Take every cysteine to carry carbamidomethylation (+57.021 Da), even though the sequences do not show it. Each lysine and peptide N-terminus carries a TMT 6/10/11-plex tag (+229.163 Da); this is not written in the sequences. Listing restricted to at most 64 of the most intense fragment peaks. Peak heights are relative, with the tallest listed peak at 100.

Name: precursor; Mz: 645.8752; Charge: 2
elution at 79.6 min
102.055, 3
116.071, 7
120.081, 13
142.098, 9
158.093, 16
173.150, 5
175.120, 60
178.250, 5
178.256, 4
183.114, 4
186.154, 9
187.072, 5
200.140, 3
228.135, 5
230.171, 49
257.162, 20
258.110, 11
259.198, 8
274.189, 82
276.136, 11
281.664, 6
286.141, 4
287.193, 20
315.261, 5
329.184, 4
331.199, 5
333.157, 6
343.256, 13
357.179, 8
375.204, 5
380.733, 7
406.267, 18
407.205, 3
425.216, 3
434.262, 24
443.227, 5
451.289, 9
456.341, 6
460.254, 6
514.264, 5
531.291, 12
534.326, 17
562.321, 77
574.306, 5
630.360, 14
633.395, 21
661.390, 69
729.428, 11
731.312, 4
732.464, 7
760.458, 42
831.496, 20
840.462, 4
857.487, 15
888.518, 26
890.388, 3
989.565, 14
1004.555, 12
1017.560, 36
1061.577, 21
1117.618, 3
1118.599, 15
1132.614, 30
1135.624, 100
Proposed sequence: GFQVVAGEVR - 0.99
Modified residues: only the fixed ones; Elemental formula: C55[13C]4H96N15[15N]O16; Error: +4.9 ppm; Share of listed intensity explained: 73%; Bonds covered: 9 of 9; Source protein: Methyl-accepting chemotaxis sensory transducer (Dhaf_4516, B8FWL9); Location: 207-216; Organism: Desulfitobacterium hafniense; Observed mass: 1289.736 Da
Assigned peaks: 175.120 [y1]; 274.189 [y2]; 460.254 [y4]; 531.291 [y5]; 630.360 [y6]; 729.428 [y7]; 857.487 [y8]; 1004.555 [y9]; 287.193 [b1]; 434.262 [b2]; 562.321 [b3]; 661.390 [b4]; 760.458 [b5]; 831.496 [b6]; 888.518 [b7]; 1017.560 [b8]; 158.093 [y1-NH3]; 257.162 [y2-NH3]; 443.227 [y4-NH3]; 514.264 [y5-NH3]; 840.462 [y8-NH3]; 259.198 [a1]; 406.267 [a2]; 534.326 [a3]; 633.395 [a4]; 732.464 [a5]; 989.565 [a8]; 187.072 [internal GE]; 200.140 [internal QV-CO]; 228.135 [internal QV]; 258.110 [internal AGE]; 276.136 [internal FQ]; 286.141 [internal GEV]; 357.179 [internal VAGE]; 375.204 [internal FQV]; 102.055 [Imm-E]; 120.081 [Imm-F]; 230.171 [whole tag]

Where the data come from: Sample from Desulfitobacterium hafniense DCB-2. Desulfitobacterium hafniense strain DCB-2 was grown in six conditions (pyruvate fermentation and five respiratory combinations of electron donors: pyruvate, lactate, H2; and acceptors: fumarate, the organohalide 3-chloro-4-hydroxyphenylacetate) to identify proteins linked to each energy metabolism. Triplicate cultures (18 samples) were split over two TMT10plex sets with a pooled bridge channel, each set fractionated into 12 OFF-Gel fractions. Sample details: strain: DCB-2; material: cells; extract: OFF-Gel peptide fraction; fraction: 06. Enzyme: trypsin. The instrument was Orbitrap Fusion Lumos, and the fragmentation method was HCD.